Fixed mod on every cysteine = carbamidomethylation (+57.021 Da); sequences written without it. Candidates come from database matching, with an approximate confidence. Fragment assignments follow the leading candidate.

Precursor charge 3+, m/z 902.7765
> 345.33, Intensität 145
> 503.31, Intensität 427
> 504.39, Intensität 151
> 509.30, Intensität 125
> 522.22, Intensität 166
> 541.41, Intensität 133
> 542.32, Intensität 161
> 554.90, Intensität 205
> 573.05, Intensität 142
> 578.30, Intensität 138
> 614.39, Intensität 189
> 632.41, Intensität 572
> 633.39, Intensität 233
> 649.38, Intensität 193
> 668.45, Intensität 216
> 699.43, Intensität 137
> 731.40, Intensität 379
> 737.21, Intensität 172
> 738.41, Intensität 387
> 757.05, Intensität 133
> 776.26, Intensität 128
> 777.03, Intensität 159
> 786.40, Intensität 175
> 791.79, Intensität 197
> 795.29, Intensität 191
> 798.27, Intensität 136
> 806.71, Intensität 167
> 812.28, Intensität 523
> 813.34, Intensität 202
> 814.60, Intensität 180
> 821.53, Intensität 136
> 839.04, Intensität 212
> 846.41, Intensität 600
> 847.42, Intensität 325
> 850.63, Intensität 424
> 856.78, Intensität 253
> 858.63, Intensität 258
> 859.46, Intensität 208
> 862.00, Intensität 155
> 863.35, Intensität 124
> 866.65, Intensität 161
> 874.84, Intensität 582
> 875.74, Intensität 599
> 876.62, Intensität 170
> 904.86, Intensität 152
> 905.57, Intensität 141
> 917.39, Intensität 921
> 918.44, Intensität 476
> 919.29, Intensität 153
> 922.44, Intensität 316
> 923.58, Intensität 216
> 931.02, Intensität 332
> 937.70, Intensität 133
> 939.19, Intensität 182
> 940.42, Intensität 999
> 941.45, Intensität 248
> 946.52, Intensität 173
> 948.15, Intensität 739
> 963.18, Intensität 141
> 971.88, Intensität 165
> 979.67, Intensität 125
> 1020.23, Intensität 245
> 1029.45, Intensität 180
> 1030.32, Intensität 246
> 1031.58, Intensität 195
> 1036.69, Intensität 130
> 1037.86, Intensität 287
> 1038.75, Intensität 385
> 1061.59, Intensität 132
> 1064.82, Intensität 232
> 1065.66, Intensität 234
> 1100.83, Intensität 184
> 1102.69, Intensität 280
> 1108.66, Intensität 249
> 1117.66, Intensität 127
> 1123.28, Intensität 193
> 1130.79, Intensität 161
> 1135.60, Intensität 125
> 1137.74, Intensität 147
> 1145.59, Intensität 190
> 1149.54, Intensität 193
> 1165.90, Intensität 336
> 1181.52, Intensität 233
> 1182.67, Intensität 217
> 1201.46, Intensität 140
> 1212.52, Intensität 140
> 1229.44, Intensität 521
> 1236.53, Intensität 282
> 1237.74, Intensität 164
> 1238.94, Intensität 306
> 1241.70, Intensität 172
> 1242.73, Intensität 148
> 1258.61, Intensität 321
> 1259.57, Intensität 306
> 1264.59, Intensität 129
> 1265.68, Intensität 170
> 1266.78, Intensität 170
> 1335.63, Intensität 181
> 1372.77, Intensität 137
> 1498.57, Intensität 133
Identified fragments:
345.33,y(3)
503.31,y(5)
632.41,y(6)
731.40,y(7)
846.41,y(8)
917.39,y(9)
1258.61,y(12)
948.15,y(19)²⁺
578.30,b(6)
812.28,b(8)
940.42,b(9)
1236.53,b(13)
1335.63,b(14)
668.45,b(14)²⁺
839.04,b(17)²⁺
931.02,b(19)²⁺
1102.69,b(22)²⁺
1181.52,b(24)²⁺
1266.78,b(26)²⁺
795.29,b(8)-NH3
504.39,y(5) M+1
633.39,y(6) M+1
813.34,b(8) M+1
847.42,y(8) M+1
918.44,y(9) M+1
941.45,b(9) M+1
1259.57,y(12) M+1
Ranked matches:
1. AM(ox)SSGQAYQPAGAVLNNLADVEGTLGR (99%)
Molecular formula: C113H184N34O41S; Calculated mass: 2705.3079 Da; Share of listed intensity explained: 40%; Cleavages seen: 14 of 26; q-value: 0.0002; Species: Trypanosoma cruzi; Observed mass: 2705.308 Da

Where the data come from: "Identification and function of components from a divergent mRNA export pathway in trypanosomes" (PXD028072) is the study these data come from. The sample was prepared from Trypanosoma cruzi Dm28c. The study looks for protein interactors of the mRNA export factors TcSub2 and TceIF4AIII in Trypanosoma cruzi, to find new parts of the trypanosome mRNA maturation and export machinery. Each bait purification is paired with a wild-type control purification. Sample details: strain: Dm28c; genotype: wild type. Enzyme: trypsin. Instrument used: LTQ Orbitrap XL ETD. Low-resolution MS/MS; allow 0.5 m/z on fragment masses.